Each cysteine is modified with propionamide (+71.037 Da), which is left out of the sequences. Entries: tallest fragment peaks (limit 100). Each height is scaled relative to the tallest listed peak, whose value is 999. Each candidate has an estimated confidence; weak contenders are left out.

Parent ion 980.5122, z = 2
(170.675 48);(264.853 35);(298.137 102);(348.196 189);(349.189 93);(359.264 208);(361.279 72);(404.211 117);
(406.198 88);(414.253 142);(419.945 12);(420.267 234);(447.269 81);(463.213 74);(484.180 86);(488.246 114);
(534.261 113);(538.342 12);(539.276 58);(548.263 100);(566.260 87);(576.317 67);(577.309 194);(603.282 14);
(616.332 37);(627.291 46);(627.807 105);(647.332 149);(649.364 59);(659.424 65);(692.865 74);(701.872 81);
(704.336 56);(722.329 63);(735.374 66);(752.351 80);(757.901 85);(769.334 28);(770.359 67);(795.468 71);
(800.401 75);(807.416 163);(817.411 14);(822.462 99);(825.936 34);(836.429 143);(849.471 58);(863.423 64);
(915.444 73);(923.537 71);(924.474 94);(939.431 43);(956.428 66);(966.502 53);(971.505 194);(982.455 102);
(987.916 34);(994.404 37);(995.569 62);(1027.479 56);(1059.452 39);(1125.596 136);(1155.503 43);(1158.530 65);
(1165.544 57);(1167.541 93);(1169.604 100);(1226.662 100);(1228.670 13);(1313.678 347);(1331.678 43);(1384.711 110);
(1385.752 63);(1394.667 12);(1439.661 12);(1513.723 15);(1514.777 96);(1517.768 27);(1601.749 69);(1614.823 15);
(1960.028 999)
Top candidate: IYAVEASTMAQHAEVLVK
Confidence: good
Mods: none
Chemical formula: C87H142N22O27S
Theoretical neutral mass: 1959.0135 Da
Precursor error: -1.9 ppm
Matched intensity: 26%
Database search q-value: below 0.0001
Protein: Histone-arginine methyltransferase CARM1 (CARM1, Q86X55)
Position in protein: 210-227
Stretches of unproven order: I1-A3, V4-E5, M9-A10, H12-V15, L16-K18
Annotation: b3 at 348.196, y3 at 359.264, internal YAVE at 463.213, b6 at 647.332, y13++ at 692.865, y7 at 795.468, b8-H2O at 817.411, y17-NH3++ at 915.444, y8 at 923.537, precursor-H2O++ at 971.505, y10 at 1125.596, b11 at 1165.544, y11 at 1226.662, y12 at 1313.678, y13 at 1384.711, b15 at 1601.749

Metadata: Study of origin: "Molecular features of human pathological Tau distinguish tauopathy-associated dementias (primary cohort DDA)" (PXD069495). The material is from Homo sapiens. Recorded for this sample: material: cerebral cortex; clinical group: chronic traumatic encephalopathy; extract: sarkosyl-insoluble fraction. The protein sample was treated with trypsin for digestion. What were the spectra measured on? timsTOF Pro.